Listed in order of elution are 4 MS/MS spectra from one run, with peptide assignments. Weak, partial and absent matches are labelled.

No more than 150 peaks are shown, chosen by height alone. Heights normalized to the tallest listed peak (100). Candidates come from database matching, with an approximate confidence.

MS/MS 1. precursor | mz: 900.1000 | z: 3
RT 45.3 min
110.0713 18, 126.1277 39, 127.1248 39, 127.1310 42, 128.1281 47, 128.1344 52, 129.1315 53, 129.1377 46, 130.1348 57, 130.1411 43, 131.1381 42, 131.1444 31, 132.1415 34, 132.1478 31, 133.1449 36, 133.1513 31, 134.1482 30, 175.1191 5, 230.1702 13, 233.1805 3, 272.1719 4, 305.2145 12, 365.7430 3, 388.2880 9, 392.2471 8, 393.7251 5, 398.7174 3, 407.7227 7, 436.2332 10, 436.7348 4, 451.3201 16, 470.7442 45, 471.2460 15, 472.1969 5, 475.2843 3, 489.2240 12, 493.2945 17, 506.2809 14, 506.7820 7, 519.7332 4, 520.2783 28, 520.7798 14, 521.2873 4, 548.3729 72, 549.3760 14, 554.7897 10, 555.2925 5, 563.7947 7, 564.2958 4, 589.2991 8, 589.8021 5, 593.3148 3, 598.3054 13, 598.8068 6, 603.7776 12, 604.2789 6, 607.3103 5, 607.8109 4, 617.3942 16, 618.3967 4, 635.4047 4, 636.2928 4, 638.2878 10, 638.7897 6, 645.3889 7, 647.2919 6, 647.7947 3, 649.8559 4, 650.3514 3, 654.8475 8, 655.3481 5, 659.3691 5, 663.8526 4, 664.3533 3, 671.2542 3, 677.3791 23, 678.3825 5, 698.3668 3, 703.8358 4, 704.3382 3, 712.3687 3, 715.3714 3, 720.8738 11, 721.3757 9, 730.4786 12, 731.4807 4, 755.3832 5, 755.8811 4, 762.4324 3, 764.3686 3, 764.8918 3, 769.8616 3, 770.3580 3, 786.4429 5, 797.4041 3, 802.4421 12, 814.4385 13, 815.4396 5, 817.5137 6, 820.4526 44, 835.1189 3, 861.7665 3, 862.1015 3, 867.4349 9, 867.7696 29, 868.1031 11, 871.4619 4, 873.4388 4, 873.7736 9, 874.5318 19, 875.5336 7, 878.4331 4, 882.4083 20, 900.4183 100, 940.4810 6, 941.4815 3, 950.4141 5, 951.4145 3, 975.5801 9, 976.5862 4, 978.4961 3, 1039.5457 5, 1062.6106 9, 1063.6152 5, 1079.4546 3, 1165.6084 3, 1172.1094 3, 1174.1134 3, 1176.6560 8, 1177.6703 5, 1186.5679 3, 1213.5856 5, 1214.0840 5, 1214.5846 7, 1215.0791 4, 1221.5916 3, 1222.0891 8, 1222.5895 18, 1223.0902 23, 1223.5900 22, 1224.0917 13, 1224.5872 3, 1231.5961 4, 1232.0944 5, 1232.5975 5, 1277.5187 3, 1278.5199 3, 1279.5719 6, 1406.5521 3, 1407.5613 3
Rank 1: (tmtpro)-STPSHGS(ph)VSSLNSTGSLS(ph)PK(tmtpro) 0.90
Modified residues: a TMTpro tag on the N-terminus, phosphorylation on S7, phosphorylation on S18 and a TMTpro tag on K20 | Chemical formula: C95[13C]14H184N26[15N]4O44P2 | Precursor error: -4.7 ppm | Explained intensity: 66% | Bonds covered: 10 of 19 | Protein: Epidermal growth factor receptor substrate 15-like 1 (EPS15L1, Q9UBC2) | Protein positions: 238-257 | Measured neutral mass: 2697.278 Da
Peak assignments:
y2	548.3729
reporter ion	130.1348
reporter ion	129.1315
reporter ion	128.1344
reporter ion	128.1281
reporter ion	129.1377
b7-H3PO4^2+	470.7442
reporter ion	130.1411
reporter ion	131.1381
reporter ion	127.1310
reporter ion	127.1248
reporter ion	126.1277
reporter ion	133.1449
reporter ion	132.1415
reporter ion	132.1478
reporter ion	133.1513
reporter ion	131.1444
reporter ion	134.1482
b8-H3PO4^2+	520.2783
b4	677.3791
y6-H3PO4	874.5318
imm H	110.0713
b2	493.2945
y1	451.3201
y3-H3PO4	617.3942
b7-H3PO4^2+ isotope	471.2460
b8-H3PO4^2+ isotope	520.7798
y2 isotope	549.3760
b5	814.4385
y4-H3PO4	730.4786
whole tag	305.2145
b9-H2O^2+	603.7776
b12-H3PO4^2+	720.8738
b6^2+	436.2332
y7-H3PO4	975.5801
y8-H3PO4	1062.6106
b12-H3PO4^2+ isotope	721.3757
y9-H3PO4	1176.6560
b1	392.2471
y6-H3PO4 isotope	875.5336
b5^2+	407.7227
b9-H3PO4^2+	563.7947
b9-H2O^2+ isotope	604.2789
b7-H3PO4	940.4810
b10-H2O^2+	647.2919
y5-H3PO4	817.5137
a5	786.4429
b10-H3PO4^2+	607.3103
b4 isotope	678.3825
y8-H3PO4 isotope	1063.6152
b8-H3PO4	1039.5457
b4-H2O	659.3691
b5 isotope	815.4396
y4-H3PO4 isotope	731.4807
b6	871.4619
b11-H2O^2+	703.8358
y7-H3PO4 isotope	976.5862
b11-H3PO4^2+	663.8526
b6^2+ isotope	436.7348
b7^2+	519.7332
b9-H3PO4^2+ isotope	564.2958
b10-H3PO4^2+ isotope	607.8109
y3-H3PO4 isotope	618.3967
b5-H2O^2+	398.7174
b10-H2O^2+ isotope	647.7947
y3	715.3714
b12^2+	769.8616
b12^2+ isotope	770.3580
b11-H2O^2+ isotope	704.3382
b7-H3PO4 isotope	941.4815
b2-H2O	475.2843
b11-H3PO4^2+ isotope	664.3533
y4-H3PO4^2+	365.7430

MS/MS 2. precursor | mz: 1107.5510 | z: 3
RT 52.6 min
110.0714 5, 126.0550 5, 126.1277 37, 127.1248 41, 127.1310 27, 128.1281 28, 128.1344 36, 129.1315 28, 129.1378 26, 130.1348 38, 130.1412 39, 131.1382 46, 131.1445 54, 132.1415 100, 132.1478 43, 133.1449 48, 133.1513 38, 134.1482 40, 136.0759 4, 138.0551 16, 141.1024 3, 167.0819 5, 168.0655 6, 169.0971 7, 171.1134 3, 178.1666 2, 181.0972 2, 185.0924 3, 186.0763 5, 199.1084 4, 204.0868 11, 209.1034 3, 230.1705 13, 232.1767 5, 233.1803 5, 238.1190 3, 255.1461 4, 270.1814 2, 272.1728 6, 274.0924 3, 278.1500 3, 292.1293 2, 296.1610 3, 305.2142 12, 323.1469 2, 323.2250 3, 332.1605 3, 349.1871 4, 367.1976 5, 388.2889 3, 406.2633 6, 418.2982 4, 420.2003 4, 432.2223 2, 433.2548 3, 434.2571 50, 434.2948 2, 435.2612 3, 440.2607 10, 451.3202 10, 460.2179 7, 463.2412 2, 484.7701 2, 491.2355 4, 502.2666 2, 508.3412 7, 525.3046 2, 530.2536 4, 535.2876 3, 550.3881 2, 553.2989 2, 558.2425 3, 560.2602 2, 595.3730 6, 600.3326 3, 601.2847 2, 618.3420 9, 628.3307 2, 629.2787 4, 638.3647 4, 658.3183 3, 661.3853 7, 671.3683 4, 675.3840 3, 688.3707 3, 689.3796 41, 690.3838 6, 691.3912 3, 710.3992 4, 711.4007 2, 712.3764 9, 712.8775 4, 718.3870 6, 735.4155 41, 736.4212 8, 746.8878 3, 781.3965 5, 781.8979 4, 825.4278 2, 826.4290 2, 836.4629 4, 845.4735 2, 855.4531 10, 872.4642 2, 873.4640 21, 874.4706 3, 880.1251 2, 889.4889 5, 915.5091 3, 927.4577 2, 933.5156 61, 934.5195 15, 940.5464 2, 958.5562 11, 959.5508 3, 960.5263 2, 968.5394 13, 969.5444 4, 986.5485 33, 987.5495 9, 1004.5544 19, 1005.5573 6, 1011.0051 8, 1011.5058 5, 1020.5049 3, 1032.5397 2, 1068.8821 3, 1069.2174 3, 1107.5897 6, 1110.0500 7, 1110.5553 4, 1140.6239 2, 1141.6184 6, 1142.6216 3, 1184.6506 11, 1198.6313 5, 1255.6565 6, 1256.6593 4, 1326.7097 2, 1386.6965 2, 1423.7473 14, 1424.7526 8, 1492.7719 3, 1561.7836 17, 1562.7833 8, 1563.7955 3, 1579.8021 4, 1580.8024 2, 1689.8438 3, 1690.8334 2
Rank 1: (tmtpro)-EPSAPSIPTPAYQSS(ph)PAGGHAPTPPTPAPR 0.98
Modified residues: a TMTpro tag on the N-terminus and phosphorylation on S15 | Chemical formula: C138[13C]7H224N37[15N]2O48P | Precursor error: +3.4 ppm | Explained intensity: 83% | Bonds covered: 17 of 29 | Protein: Programmed cell death 6-interacting protein (PDCD6IP, Q8WUM4) | Protein positions: 716-745 | Measured neutral mass: 3319.631 Da
Peak assignments:
reporter ion	132.1415
y9	933.5156
reporter ion	131.1445
b1	434.2571
reporter ion	133.1449
reporter ion	131.1382
reporter ion	132.1478
b4	689.3796
reporter ion	127.1248
y7	735.4155
reporter ion	134.1482
reporter ion	130.1412
reporter ion	130.1348
reporter ion	133.1513
reporter ion	126.1277
reporter ion	128.1344
b7	986.5485
reporter ion	128.1281
reporter ion	129.1315
reporter ion	127.1310
reporter ion	129.1378
b6	873.4640
y10	1004.5544
y9 isotope	934.5195
y15	1423.7473
b7-H2O	968.5394
whole tag	305.2142
b9	1184.6506
a7	958.5562
b6-H2O	855.4531
y4	440.2607
b7 isotope	987.5495
b3	618.3420
y15^2+	712.3764
y15 isotope	1424.7526
y7 isotope	736.4212
b20-H3PO4^2+	1110.0500
a4	661.3853
int. AP	169.0971
int. PAYQ	460.2179
y11	1141.6184
y13	1255.6565
y10 isotope	1005.5573
y7-NH3	718.3870
y2	272.1728
a1	406.2633
b4 isotope	690.3838
imm H	110.0714
y12	1198.6313
int. PTPA	367.1976
int. PS-H2O	167.0819
int. PAGGHA	491.2355
int. PAGGH	420.2003
y6	638.3647
y15^2+ isotope	712.8775
b7-H2O isotope	969.5444
b20-H3PO4^2+ isotope	1110.5553
y17-H3PO4	1579.8021
imm Y	136.0759
y13 isotope	1256.6593
int. PT	199.1084
y2-NH3	255.1461
b4-H2O	671.3683
y8	836.4629
int. PTPAYQ	658.3183
int. PAY	332.1605
b3-H2O	600.3326
b6 isotope	874.4706
int. AP-CO	141.1024
y16-H3PO4^2+	746.8878
y16-H3PO4	1492.7719
int. PS	185.0924
y9-H2O	915.5091
y11 isotope	1142.6216
int. PT-CO	171.1134
int. PTP-H2O	278.1500
b1 isotope	435.2612
int. HA	209.1034
int. PTP	296.1610
b4 2nd isotope	691.3912
int. AGGH	323.1469
int. PT-H2O	181.0972
y17-H3PO4 isotope	1580.8024
int. YQ	292.1293
a6	845.4735
y13^2+	628.3307
int. PSAPSI	553.2989

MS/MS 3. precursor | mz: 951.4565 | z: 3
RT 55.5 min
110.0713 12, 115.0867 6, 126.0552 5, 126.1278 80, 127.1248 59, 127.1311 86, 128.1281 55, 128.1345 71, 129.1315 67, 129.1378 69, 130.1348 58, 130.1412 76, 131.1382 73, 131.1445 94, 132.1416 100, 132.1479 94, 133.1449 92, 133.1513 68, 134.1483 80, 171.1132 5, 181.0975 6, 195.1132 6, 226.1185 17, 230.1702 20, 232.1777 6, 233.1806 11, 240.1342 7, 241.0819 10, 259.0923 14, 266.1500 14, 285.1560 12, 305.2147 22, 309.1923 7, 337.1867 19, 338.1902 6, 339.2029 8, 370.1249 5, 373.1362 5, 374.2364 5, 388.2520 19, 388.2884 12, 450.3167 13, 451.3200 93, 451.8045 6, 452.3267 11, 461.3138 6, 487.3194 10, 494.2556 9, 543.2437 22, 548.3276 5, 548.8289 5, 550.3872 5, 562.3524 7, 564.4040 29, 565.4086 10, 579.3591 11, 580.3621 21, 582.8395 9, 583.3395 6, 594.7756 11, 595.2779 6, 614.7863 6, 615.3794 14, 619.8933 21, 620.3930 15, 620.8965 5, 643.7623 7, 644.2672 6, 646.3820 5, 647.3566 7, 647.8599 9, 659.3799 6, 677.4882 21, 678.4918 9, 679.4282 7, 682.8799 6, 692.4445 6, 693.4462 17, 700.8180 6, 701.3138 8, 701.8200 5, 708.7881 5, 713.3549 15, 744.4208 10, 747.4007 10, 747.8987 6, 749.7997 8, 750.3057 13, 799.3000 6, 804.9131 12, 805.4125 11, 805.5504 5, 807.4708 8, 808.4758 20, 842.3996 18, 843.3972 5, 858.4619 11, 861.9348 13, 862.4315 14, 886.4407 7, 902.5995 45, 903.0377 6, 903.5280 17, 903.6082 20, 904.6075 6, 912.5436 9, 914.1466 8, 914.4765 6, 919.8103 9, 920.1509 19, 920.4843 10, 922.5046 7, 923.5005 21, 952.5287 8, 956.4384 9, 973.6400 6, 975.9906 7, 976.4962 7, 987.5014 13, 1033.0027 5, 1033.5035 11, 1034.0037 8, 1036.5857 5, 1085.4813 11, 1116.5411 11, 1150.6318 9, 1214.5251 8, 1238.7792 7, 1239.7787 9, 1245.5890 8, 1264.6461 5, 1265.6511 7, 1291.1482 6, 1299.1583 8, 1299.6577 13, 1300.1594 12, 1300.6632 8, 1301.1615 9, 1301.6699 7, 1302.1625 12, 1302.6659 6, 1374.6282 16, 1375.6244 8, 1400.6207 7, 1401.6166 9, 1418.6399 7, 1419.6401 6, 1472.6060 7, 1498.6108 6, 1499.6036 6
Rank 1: (tmtpro)-RESES(ph)ES(ph)DETPPAAPQLIK(tmtpro) 0.55; (tmtpro)-RES(ph)ESES(ph)DETPPAAPQLIK(tmtpro) 0.15; (tmtpro)-RES(ph)ES(ph)ESDETPPAAPQLIK(tmtpro) 0.15; (tmtpro)-RESESES(ph)DET(ph)PPAAPQLIK(tmtpro) 0.10
Positional isomers that this scan does not fully resolve.
Protein: H/ACA ribonucleoprotein complex subunit DKC1 (DKC1, O60832) | Protein positions: 449-467 | Measured neutral mass: 2851.348 Da
Peak assignments (top candidate):
reporter ion	132.1416
reporter ion	131.1445
reporter ion	132.1479
y1	451.3200
reporter ion	133.1449
reporter ion	127.1311
reporter ion	134.1483
reporter ion	126.1278
reporter ion	130.1412
reporter ion	131.1382
reporter ion	128.1345
reporter ion	129.1378
reporter ion	133.1513
reporter ion	129.1315
reporter ion	127.1248
reporter ion	130.1348
reporter ion	128.1281
y5	902.5995
y2	564.4040
whole tag	305.2147
y3	677.4882
y9^2+	619.8933
y5 isotope	903.6082
int. PPAA	337.1867
y9^2+ isotope	620.3930
int. PPA	266.1500
y1 isotope	452.3267
y6^2+	487.3194
y2 isotope	565.4086
y3 isotope	678.4918
y9 isotope	1239.7787
b3^2+	339.2029
int. PAA	240.1342
y9	1238.7792
b8-H3PO4^2+	643.7623
b3-H2O	659.3799
y5 2nd isotope	904.6075
b1	461.3138
b8-H3PO4^2+ isotope	644.2672
int. PPAA isotope	338.1902
y5^2+	451.8045
y6	973.6400
y4	805.5504
y9^2+ 2nd isotope	620.8965

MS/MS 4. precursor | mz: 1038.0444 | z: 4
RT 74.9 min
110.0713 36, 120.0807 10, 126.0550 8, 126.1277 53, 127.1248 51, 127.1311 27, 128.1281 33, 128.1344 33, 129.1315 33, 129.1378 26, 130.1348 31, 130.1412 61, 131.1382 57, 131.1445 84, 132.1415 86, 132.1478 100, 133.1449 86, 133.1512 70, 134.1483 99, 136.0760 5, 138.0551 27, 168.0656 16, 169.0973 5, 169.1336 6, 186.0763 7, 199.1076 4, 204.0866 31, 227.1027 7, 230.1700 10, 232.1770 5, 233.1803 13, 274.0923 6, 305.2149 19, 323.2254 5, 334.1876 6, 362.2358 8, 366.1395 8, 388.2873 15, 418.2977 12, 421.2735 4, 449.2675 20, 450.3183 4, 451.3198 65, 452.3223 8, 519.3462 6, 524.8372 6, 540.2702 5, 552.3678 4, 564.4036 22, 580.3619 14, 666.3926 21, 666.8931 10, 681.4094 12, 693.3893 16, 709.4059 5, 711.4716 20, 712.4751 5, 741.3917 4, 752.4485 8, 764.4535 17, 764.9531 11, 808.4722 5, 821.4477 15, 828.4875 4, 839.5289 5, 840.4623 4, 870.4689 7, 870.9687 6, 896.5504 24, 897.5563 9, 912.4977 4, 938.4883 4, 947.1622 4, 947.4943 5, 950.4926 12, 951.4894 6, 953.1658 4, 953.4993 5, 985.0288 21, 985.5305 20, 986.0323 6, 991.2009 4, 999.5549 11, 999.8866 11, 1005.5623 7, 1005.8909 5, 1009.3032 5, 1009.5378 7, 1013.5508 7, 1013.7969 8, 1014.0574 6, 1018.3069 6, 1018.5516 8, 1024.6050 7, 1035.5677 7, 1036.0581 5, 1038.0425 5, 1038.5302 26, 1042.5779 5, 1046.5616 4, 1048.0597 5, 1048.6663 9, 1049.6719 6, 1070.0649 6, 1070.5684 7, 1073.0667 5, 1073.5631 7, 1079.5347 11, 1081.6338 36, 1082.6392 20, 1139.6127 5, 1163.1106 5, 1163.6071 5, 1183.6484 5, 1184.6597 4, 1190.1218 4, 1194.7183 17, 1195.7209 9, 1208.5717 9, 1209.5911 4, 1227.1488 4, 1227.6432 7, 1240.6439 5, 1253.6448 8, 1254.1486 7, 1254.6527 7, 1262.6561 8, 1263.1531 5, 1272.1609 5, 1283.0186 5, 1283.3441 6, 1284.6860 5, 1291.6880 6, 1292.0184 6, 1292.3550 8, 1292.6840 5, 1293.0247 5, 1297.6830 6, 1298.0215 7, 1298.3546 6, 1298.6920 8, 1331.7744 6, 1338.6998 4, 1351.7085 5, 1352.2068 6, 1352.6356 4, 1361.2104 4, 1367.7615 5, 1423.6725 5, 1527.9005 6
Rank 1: (tmtpro)-GSPFQEEEGSALK(tmtpro)TS(ph)WAGAPVHLGQGQFLK(tmtpro) 0.75; (tmtpro)-GSPFQEEEGSALK(tmtpro)T(ph)SWAGAPVHLGQGQFLK(tmtpro) 0.20
Positional isomers that this scan does not fully resolve.
Protein: Nestin (NES, P48681) | Protein positions: 1576-1605 | Measured neutral mass: 4148.148 Da
Peak assignments (top candidate):
reporter ion	132.1478
reporter ion	134.1483
reporter ion	133.1449
reporter ion	132.1415
reporter ion	131.1445
reporter ion	133.1512
y1	451.3198
reporter ion	130.1412
reporter ion	131.1382
reporter ion	126.1277
reporter ion	127.1248
imm H	110.0713
y7	1081.6338
reporter ion	129.1315
reporter ion	128.1281
reporter ion	128.1344
reporter ion	130.1348
reporter ion	127.1311
reporter ion	129.1378
y5	896.5504
y2	564.4036
b13^2+	985.0288
y9^2+	666.3926
b2	449.2675
y3	711.4716
b13^2+ isotope	985.5305
y7 isotope	1082.6392
whole tag	305.2149
y11^2+	764.4535
y8	1194.7183
b4	693.3893
b5	821.4477
b6	950.4926
y11^2+ isotope	764.9531
b7	1079.5347
y9^2+ isotope	666.8931
imm F	120.0807
y5 isotope	897.5563
y8 isotope	1195.7209
b8	1208.5717
b1	362.2358
b19-H3PO4^2+	1262.6561
y1 isotope	452.3223
precursor-H3PO4^4+ isotope	1013.7969
y6	1024.6050
precursor-H3PO4^4+	1013.5508
b15-H3PO4^2+ isotope	1070.5684
b13^2+ 2nd isotope	986.0323
b6 isotope	951.4894
b15-H3PO4^2+	1070.0649
y9	1331.7744
y11	1527.9005
int. PVH	334.1876
b16-H3PO4^2+ isotope	1163.6071
precursor^4+	1038.0425
b19-H3PO4^2+ isotope	1263.1531
y4	839.5289
b11	1423.6725
y3 isotope	712.4751
int. AP	169.0973
b16-H3PO4^2+	1163.1106
y13^2+	828.4875
b10	1352.6356
a2	421.2735

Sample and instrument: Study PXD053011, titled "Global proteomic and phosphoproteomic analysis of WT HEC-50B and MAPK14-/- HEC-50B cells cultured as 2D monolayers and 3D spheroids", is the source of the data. Sample organism: Homo sapiens. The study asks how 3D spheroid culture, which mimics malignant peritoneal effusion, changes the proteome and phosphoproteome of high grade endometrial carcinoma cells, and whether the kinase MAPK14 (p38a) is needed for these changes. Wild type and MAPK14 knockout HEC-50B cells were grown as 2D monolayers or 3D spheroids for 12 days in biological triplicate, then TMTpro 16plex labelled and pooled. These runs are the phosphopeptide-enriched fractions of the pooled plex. The sample: strain: HEC-50B; material: cells; time: 12 days culture; extract: phosphopeptides (Fe-NTA enrichment); mixed conditions: wild type and MAPK14 knockout, 2D monolayer and 3D spheroid; fraction: 2. Protease used: trypsin. The peptide ions were fragmented by HCD; the mass spectrometer was Orbitrap Exploris 480.